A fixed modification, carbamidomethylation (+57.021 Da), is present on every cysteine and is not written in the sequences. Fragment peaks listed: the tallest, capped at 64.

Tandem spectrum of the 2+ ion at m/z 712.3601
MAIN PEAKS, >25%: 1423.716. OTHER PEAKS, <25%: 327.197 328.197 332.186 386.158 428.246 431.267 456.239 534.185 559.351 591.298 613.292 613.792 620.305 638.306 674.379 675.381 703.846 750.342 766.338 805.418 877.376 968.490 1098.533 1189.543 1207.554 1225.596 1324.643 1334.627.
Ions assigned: 332.186 y3 | 431.267 y4 | 559.351 y5 | 674.379 y6 | 805.418 y7 | 968.490 y8 | 1225.596 y10 | 613.292 y10^2+ | 1324.643 y11 | 327.197 b3 | 456.239 b4 | 750.342 b6 | 1207.554 y10-H2O | 1189.543 b10-NH3 | 428.246 a4 | 703.846 p-NH3^2+ | 1423.716 p | 613.792 y10^2+ iso1
Possible identities:
- VVQEYMDKVNAK | almost certain, 99%
Molecular formula: C62H102N16O20S; Theoretical neutral mass: 1422.7177 Da; Mass error: -8.5 ppm; Matched intensity: 91%; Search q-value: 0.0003; Cleavage: one end was not made by the enzyme; Order not fixed by the main ion series: N10-K12

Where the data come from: The enzyme used for digestion was trypsin.